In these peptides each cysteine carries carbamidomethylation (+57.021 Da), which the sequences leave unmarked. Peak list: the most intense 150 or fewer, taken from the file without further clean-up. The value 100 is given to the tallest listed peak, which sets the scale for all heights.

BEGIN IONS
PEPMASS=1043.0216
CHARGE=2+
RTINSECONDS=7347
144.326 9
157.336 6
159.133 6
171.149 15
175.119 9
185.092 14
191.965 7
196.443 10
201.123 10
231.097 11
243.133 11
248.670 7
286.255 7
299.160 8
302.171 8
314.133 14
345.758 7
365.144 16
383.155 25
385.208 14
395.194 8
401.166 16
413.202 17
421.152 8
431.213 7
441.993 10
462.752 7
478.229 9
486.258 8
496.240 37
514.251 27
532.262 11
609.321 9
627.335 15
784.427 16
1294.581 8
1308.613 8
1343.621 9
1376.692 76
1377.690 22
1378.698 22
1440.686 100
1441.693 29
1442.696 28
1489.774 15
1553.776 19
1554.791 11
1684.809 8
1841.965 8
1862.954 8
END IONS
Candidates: {"ETTSLLPSEVEDYM(+15.99)LTLK": "90%"}
Formula: C91H149N19O34S
Calculated monoisotopic mass: 2084.0235 Da
Mass error: +2.5 ppm
Intensity explained: 59%
Cleavages seen: 5 of 17
From protein: Desmoplakin b (LOC115591463, A0A671W225)
Measured neutral mass: 2084.029 Da
Residues whose order the peaks leave open: E1-T2, T3-L5, S8-D12, Y13-K18
Ions assigned: 784.43 y_6+; 1343.62 y_11+; 1440.69 y_12+; 1553.78 y_13+; 231.10 b_2+; 532.26 b_5+; 1376.69 y_12-CH4SO+; 1489.77 y_13-CH4SO+; 314.13 b_3-H2O+; 401.17 b_4-H2O+; 514.25 b_5-H2O+; 627.34 b_6-H2O+; 302.17 int(TSL); 413.20 int(PSEV); 1377.69 y_12-CH4SO+ isotope; 1378.70 y_12-CH4SO+ 2nd isotope; 1441.69 y_12+ isotope; 1442.70 y_12+ 2nd isotope; 1554.79 y_13+ isotope

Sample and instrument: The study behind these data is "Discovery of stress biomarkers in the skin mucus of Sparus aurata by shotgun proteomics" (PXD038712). Sample: Sparus aurata. Conditions of this sample: material: skin mucus; treatment: hypoxia. The sample was digested using trypsin. Mass spectrometer used: Q Exactive.